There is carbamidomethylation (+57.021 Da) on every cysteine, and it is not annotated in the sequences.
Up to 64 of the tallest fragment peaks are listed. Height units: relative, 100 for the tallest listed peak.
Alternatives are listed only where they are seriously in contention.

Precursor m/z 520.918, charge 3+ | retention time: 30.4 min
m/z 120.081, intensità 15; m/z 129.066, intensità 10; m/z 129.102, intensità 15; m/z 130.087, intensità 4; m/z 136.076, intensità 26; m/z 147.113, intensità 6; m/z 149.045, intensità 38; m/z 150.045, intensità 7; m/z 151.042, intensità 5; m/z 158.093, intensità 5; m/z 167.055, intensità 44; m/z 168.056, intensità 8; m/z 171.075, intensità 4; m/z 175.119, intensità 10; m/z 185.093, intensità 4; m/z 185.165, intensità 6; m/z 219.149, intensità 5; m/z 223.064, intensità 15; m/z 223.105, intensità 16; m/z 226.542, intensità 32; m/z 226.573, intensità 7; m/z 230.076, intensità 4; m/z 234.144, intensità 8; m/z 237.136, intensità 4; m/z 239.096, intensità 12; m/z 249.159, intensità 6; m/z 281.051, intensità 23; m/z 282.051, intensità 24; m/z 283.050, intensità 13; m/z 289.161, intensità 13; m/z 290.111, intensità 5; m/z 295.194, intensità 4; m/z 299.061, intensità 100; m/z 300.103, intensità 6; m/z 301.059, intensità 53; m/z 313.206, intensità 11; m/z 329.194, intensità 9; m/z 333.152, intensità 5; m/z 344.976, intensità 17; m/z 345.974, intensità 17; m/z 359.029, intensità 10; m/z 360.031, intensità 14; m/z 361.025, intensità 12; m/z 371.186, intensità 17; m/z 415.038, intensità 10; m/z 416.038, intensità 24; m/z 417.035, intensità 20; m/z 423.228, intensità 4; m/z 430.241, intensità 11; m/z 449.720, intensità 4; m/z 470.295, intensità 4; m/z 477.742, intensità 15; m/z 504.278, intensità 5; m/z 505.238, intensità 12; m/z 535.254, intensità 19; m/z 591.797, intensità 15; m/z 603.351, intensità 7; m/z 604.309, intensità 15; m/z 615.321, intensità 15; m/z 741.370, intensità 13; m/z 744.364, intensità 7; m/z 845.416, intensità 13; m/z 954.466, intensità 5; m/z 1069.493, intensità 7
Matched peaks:
y(1) +R	175.119
y(3) +GG	289.161
y(5) +TD	505.238
y(6) +V	604.309
y(7) +H	741.370
y(7)++	371.186
y(10) +GGV	954.466
y(10)++	477.742
y(11) +D	1069.493
y(11)++	535.254
y(12)++ +I	591.797
b(2) +AG	129.066
y(1)-NH3	158.093
internal-DGG	230.076
imm Y	136.076
Suggested sequence: AGSYIDGGVHVTDGGR (99%)
Bonds covered: 9 of 15; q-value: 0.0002; Neutral mass: 1559.732 Da
Likely co-fragmented peptide: FVKEVITEGQTGPR (3+), giving y(3) 329.194, y(4) 430.241, b(4) 504.278, b(5) 603.351, y(6) 615.321, y(7) 744.364, y(8) 845.416

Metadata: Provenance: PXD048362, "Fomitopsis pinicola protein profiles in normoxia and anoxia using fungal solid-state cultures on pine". Material from Fomitopsis pinicola was analysed. Digest: trypsin. Recorded on Orbitrap Exploris 480.